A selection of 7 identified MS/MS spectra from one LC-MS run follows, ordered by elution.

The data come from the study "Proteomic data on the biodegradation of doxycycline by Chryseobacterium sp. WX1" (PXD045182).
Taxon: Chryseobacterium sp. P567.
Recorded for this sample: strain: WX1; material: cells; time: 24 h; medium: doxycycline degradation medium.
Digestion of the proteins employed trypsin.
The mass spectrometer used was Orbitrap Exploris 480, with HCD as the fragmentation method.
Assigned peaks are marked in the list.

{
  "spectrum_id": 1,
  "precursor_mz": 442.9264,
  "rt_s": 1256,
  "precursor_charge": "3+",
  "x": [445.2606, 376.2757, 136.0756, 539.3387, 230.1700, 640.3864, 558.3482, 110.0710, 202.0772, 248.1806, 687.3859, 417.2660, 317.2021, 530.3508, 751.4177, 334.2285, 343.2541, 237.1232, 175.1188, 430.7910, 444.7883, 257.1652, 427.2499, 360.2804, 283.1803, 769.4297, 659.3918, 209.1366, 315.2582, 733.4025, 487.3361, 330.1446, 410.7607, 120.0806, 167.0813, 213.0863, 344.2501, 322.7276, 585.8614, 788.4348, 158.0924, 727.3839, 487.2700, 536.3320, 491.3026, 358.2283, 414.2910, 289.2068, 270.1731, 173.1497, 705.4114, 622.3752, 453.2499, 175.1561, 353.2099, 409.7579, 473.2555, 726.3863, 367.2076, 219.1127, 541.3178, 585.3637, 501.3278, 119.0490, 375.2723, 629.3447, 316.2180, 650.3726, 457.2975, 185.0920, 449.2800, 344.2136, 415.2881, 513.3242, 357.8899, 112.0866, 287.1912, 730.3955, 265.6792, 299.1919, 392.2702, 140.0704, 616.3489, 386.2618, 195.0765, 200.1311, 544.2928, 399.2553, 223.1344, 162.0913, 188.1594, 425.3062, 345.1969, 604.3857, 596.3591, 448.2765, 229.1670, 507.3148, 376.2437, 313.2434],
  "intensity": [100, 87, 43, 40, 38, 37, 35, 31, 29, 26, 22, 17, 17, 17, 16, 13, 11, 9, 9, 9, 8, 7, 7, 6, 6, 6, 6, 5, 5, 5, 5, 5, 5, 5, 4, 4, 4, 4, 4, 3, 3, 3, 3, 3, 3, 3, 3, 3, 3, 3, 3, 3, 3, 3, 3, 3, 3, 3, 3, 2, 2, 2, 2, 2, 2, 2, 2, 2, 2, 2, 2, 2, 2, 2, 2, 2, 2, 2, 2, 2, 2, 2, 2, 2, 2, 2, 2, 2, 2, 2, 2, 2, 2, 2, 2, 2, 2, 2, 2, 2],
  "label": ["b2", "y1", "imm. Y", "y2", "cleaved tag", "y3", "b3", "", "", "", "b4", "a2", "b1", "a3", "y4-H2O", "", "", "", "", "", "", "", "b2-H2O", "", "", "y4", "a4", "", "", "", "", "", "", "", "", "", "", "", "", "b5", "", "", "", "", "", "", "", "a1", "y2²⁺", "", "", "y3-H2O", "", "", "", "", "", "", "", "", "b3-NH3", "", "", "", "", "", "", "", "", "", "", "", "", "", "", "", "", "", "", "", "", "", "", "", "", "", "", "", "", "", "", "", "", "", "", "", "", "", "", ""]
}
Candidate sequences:
1) [TMT6plex]-SQIETYK[TMT6plex]: almost certain
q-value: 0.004
Order not fixed by the main ion series: none

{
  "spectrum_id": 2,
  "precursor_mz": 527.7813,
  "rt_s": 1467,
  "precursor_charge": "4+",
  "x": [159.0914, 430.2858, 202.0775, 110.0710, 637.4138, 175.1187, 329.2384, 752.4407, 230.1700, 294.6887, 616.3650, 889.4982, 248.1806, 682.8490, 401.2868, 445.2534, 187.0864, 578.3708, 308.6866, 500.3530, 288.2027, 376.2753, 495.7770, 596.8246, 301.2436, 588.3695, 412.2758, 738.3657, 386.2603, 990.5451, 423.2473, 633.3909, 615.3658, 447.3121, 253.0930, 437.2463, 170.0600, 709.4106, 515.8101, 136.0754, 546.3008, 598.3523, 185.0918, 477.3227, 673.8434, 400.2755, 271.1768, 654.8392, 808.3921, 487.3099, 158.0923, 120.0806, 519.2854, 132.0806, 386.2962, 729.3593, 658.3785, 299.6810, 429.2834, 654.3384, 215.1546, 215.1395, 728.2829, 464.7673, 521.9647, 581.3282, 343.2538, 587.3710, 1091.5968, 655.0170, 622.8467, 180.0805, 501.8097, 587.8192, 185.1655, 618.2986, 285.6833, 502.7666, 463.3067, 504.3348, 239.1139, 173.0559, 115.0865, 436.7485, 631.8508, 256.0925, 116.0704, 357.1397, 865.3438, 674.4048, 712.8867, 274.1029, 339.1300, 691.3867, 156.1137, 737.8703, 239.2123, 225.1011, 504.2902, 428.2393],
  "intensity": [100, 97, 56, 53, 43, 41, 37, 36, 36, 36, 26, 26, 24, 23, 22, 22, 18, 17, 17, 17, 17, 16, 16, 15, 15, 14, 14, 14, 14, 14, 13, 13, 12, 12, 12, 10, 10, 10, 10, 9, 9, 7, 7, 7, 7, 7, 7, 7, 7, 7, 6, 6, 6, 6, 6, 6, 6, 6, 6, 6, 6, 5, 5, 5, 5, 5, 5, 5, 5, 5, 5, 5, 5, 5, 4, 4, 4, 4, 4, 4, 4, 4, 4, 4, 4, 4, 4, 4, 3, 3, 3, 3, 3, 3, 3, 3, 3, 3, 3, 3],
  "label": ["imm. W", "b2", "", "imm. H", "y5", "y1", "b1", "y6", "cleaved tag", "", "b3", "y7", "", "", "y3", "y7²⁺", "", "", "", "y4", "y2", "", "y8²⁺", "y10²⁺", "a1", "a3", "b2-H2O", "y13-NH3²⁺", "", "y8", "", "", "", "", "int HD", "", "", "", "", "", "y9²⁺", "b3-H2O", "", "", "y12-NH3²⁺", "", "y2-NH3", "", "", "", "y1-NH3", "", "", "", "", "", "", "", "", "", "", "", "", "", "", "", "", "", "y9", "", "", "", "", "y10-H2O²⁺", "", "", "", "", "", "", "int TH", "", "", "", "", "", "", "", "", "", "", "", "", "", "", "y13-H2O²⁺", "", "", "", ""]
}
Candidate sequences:
1) [TMT6plex]-VTWEGNTTTHDHVILR: almost certain
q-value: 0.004
Order not fixed by the main ion series: E4-N6

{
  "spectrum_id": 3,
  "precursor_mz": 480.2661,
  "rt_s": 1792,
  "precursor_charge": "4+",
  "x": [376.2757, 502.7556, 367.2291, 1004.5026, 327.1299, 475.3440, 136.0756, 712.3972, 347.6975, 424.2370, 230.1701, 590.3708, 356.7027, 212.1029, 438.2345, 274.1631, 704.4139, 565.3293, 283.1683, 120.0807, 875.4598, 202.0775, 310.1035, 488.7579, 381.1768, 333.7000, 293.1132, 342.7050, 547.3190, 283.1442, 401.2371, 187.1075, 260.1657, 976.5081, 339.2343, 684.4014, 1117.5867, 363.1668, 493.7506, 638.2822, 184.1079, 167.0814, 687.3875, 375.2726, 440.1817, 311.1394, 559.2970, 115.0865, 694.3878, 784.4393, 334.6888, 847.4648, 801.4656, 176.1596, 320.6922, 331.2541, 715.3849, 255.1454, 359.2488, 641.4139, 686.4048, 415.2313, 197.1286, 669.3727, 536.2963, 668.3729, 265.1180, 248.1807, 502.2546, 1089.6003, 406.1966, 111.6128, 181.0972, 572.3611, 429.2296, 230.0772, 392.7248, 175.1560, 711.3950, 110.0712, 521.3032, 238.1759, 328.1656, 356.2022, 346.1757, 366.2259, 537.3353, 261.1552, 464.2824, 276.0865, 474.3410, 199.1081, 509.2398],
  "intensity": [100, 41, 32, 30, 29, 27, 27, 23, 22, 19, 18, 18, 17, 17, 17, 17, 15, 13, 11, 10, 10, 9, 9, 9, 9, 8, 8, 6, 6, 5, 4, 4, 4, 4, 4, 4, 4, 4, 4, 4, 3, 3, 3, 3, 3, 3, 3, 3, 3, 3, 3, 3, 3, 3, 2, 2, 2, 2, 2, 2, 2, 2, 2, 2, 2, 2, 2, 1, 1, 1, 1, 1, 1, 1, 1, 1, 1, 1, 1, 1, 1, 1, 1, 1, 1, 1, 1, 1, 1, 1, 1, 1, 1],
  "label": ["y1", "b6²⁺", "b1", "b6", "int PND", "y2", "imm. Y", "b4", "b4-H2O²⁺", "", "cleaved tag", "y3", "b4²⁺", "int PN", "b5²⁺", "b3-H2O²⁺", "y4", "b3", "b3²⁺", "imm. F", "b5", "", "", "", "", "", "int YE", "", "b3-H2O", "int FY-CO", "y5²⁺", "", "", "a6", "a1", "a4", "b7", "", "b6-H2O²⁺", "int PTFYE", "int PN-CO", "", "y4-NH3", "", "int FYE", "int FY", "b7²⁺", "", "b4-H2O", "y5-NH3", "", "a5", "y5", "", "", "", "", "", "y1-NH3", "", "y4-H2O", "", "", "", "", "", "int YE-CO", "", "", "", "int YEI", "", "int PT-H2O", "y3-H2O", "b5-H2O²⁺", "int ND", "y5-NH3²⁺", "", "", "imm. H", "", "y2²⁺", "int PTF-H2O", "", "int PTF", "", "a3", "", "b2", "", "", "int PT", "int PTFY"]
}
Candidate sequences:
1) [TMT6plex]-HPTFYEIPNDVK[TMT6plex]: almost certain
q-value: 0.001
Order not fixed by the main ion series: none

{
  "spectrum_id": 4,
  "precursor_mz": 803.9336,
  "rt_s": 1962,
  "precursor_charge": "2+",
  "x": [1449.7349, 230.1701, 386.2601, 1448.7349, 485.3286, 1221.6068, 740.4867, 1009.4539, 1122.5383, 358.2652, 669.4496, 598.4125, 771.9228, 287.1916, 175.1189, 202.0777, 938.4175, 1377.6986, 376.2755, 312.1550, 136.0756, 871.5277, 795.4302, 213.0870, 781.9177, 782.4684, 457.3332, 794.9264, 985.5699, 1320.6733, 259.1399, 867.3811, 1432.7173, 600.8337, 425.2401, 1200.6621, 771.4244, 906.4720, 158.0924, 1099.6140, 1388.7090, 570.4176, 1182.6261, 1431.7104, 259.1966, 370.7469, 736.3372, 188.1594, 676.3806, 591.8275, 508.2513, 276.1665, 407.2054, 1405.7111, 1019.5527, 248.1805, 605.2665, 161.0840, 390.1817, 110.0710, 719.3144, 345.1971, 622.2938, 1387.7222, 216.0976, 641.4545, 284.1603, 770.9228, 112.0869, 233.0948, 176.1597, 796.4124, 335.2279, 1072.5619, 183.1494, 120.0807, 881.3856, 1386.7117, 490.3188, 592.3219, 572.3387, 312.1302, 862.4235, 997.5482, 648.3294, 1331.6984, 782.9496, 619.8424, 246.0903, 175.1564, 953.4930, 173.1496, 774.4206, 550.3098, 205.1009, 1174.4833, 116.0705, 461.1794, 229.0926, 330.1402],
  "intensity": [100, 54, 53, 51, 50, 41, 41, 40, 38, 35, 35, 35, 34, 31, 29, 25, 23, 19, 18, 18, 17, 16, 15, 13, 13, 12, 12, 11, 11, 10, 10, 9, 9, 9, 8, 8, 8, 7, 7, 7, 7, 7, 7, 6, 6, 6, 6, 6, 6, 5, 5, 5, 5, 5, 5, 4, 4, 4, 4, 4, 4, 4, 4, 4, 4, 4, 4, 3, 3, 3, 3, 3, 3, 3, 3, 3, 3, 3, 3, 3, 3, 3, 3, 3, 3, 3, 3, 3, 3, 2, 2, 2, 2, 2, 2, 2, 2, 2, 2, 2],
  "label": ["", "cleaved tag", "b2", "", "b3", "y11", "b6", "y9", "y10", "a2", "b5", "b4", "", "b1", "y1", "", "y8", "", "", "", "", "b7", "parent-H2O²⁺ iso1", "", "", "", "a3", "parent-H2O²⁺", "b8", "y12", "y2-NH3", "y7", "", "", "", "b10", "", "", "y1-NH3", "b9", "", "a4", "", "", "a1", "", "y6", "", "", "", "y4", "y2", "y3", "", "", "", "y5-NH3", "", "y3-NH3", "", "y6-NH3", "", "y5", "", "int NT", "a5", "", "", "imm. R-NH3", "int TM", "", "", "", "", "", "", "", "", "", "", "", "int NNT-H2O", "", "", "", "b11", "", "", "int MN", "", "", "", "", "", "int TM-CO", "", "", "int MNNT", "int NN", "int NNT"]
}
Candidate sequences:
1) [TMT6plex]-GVVLAAMNNTMTR: almost certain
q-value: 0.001
Order not fixed by the main ion series: none

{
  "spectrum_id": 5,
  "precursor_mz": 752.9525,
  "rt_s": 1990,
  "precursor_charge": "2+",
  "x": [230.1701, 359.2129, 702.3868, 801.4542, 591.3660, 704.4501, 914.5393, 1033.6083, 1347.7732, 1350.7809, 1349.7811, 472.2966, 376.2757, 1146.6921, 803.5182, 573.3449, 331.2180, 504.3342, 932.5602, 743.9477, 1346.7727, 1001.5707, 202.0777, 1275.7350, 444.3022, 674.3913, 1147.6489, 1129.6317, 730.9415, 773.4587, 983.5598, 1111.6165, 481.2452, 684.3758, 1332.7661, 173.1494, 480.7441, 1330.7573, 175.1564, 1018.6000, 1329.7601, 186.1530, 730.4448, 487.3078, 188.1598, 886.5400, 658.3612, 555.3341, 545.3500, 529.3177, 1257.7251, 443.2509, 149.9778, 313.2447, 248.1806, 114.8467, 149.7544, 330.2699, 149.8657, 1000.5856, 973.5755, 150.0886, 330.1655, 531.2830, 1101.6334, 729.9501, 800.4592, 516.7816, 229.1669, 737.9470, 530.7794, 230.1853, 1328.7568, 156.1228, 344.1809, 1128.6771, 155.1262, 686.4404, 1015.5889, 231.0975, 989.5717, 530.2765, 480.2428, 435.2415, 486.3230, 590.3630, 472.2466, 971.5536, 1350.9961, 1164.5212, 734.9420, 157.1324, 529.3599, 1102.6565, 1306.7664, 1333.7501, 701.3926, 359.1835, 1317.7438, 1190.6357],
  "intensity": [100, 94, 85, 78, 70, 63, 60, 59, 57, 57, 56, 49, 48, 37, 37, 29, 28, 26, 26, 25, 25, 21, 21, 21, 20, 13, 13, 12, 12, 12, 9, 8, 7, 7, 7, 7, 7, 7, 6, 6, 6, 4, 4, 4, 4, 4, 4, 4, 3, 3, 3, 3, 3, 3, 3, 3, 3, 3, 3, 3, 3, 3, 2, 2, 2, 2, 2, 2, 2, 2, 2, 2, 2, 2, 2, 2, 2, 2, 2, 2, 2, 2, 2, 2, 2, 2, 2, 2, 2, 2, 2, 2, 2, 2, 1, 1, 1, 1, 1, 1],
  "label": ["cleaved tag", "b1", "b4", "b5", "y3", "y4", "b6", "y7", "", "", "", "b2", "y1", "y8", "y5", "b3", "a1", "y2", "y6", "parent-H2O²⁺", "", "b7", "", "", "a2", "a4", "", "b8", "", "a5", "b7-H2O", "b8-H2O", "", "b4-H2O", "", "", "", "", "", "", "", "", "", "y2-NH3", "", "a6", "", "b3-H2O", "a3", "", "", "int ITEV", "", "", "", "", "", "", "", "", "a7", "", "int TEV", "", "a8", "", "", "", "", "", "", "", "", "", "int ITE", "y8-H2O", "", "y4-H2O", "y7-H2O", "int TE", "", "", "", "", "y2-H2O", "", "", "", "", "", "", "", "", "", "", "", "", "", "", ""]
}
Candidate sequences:
1) [TMT6plex]-EITEVLSQK[TMT6plex]: almost certain
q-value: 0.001
Order not fixed by the main ion series: none

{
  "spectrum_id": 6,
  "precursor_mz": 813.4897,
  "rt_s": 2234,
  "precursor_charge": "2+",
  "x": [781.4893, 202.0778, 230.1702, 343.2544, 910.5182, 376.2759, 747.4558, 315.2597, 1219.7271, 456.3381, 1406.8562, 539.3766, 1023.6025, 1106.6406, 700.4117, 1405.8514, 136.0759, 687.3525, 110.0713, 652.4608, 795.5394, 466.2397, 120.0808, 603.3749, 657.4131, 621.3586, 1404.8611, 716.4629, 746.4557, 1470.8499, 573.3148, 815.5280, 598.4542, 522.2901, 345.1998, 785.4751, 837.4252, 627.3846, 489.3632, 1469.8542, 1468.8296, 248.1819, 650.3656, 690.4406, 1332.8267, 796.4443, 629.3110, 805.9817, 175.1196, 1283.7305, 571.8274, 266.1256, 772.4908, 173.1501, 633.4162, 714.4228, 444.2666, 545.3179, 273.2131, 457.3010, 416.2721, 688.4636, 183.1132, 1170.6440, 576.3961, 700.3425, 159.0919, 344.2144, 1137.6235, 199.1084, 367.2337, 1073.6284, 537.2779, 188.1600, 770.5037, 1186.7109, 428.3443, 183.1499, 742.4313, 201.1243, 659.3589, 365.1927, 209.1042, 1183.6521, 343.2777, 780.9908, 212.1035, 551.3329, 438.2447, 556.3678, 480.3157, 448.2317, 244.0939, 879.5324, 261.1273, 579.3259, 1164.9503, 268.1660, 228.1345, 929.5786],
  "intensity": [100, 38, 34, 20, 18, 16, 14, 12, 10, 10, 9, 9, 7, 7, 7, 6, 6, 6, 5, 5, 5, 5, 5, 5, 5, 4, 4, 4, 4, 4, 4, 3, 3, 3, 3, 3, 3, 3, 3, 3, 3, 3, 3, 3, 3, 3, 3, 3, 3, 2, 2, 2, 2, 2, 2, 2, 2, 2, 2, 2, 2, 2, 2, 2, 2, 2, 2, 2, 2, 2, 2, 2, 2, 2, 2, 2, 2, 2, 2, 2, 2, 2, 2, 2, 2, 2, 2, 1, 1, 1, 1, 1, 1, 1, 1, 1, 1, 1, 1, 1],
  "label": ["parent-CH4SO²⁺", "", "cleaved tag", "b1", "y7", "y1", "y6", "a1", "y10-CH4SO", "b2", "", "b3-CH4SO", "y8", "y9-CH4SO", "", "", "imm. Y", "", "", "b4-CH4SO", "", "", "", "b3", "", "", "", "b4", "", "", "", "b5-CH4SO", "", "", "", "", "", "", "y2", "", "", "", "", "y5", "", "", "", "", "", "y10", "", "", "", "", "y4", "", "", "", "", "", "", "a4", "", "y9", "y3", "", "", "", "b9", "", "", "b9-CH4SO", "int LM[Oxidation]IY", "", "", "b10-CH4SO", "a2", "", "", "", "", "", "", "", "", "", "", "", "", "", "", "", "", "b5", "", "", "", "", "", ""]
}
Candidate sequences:
1) [TMT6plex]-ILM[Oxidation]IYGGGSIK[TMT6plex]: almost certain
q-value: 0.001
Order not fixed by the main ion series: none

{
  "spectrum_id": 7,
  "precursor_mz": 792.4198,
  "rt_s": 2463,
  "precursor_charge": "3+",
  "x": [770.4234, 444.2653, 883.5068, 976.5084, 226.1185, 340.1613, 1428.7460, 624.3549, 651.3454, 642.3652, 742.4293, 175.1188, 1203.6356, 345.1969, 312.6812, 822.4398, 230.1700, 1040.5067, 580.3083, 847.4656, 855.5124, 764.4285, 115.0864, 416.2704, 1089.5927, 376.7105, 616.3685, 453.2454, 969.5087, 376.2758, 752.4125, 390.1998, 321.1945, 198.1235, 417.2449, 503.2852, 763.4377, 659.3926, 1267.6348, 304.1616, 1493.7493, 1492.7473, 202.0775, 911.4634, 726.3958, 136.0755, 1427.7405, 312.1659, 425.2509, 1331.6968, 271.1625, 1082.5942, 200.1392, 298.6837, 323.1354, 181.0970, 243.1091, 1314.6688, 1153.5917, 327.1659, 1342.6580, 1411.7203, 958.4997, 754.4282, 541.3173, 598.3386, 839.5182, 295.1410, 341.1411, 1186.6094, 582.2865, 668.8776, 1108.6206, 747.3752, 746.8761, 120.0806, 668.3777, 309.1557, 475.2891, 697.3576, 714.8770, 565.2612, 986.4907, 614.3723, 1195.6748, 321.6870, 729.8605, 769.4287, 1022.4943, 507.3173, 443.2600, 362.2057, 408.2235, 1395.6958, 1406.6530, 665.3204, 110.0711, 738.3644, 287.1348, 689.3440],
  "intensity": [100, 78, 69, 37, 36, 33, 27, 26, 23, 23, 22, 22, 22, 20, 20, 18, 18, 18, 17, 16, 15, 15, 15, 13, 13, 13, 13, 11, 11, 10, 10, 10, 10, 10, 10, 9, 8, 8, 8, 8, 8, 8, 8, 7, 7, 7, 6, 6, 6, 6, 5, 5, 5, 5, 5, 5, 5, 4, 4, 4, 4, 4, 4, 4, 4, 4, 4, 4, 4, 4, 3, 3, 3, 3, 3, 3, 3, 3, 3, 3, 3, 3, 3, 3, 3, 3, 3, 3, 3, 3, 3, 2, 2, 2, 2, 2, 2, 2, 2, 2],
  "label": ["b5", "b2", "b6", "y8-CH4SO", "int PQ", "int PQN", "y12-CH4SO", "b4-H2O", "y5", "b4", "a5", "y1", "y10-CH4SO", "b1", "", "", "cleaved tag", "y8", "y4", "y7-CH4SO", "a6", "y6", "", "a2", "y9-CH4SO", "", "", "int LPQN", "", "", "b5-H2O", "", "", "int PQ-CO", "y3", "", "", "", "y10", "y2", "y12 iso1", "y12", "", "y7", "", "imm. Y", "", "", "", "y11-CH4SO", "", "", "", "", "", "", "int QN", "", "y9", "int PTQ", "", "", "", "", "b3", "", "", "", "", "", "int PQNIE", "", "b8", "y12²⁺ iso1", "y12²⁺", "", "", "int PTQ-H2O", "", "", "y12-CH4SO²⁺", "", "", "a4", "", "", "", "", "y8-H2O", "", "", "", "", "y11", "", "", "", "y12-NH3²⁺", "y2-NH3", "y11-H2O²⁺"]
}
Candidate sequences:
1) [TMT6plex]-DVPTQLPQNIEM[Oxidation]IAYLER: almost certain
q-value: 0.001
Order not fixed by the main ion series: none